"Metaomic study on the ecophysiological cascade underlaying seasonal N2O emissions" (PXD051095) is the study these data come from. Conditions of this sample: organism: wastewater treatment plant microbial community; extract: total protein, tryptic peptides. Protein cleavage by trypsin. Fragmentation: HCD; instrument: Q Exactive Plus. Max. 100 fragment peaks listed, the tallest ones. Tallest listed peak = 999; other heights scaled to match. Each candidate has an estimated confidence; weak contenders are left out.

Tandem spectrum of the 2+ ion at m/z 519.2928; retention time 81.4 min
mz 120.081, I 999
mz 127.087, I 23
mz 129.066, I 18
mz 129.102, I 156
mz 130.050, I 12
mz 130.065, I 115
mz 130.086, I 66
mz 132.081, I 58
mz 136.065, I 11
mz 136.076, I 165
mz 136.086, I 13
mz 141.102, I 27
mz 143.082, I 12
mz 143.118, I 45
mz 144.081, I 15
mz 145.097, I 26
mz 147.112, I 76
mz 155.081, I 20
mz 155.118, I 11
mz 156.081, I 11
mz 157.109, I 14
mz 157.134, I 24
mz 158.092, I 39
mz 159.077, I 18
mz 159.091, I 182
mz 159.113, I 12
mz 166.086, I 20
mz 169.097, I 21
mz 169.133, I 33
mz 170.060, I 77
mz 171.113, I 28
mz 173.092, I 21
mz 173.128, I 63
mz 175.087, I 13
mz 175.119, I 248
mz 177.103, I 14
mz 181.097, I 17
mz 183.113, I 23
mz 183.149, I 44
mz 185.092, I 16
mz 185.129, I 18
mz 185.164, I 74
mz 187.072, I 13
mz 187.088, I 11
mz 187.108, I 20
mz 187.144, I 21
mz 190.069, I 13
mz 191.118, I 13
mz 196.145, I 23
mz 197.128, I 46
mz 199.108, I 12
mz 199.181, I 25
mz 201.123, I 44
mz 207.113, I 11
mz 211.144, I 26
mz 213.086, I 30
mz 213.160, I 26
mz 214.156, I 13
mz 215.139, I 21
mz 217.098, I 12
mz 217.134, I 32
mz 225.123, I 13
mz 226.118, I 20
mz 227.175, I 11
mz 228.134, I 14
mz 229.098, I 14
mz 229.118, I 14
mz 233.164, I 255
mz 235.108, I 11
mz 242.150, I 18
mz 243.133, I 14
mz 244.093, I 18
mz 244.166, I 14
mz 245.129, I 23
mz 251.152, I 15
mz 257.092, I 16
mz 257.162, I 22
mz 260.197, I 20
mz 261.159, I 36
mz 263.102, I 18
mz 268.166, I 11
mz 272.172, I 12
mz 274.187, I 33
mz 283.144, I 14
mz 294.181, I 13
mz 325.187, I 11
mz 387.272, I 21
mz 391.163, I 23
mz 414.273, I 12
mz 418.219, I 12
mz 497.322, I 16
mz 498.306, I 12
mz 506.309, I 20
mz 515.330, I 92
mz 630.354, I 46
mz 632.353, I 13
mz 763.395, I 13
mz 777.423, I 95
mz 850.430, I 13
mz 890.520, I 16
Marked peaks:
y1	175.119
y2	274.187
y3	387.272
y4	515.330
y5	630.354
y6	777.423
y7	890.520
b2	261.159
y1-H2O	157.109
y1-NH3	158.092
y2-NH3	257.162
y4-H2O	497.322
y4-NH3	498.306
a2	233.164
int(IV-CO)	185.164
int(IV)	213.160
int(QI-CO)	214.156
int(FD-CO)	235.108
int(QI)	242.150
int(DQ)	244.093
int(FD)	263.102
int(FDQ)	391.163
imm(F)	120.081
Peptide matches: {"FLFDQIVR": "firm"}
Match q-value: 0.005
Source protein: ADP-L-glycero-D-manno-heptose-6-epimerase (rfaD, A0A6A7RVG6)
Residues: 145-152
Measured neutral mass: 1036.571 Da